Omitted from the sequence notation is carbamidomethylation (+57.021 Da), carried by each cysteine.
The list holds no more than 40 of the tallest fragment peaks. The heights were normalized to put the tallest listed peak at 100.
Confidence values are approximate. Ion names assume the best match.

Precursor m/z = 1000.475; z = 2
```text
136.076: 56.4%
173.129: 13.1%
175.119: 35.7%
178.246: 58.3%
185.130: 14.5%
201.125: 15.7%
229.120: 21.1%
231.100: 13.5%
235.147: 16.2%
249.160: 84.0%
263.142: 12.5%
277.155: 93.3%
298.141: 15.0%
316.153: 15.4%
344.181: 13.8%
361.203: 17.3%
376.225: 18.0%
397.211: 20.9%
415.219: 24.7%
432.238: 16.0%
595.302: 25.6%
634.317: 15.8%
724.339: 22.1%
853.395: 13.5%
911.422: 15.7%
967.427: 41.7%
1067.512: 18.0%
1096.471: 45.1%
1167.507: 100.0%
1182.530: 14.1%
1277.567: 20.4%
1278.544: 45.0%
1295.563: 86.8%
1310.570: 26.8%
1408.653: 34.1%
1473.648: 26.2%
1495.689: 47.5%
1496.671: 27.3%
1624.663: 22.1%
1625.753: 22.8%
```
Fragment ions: y1+ at 175.119, y2+ at 361.203, y3+ at 432.238, y4+ at 595.302, y5+ at 724.339, y6+ at 853.395, y7+ at 967.427, y8+ at 1096.471, y9+ at 1167.507, y10+ at 1295.563, y11+ at 1408.653, y12+ at 1495.689, b2+ at 277.155, b3+ at 376.225, y10-H2O+ at 1277.567, y10-NH3+ at 1278.544, a2+ at 249.160, int SI-CO at 173.129, int SI at 201.125, int VE at 229.120, int YV-CO at 235.147, int YV at 263.142, int VES-H2O at 298.141, int VES at 316.153, imm(Y) at 136.076
Matches:
#1 LYVESIQAENEEYAWR (confidence 99%)
Elemental formula: C90H130N22O30
Calculated mass: 1998.9323 Da
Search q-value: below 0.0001
Neutral mass: 1998.935 Da
Order not fixed by the main ion series: L1-Y2

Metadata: Sampled organism(s): Moorella thermoacetica ATCC 39073. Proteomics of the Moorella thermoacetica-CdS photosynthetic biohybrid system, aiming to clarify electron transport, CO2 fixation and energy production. Conditions of this sample: strain: ATCC 39073. Cleaved with trypsin. Measured on Orbitrap Fusion Lumos (HCD).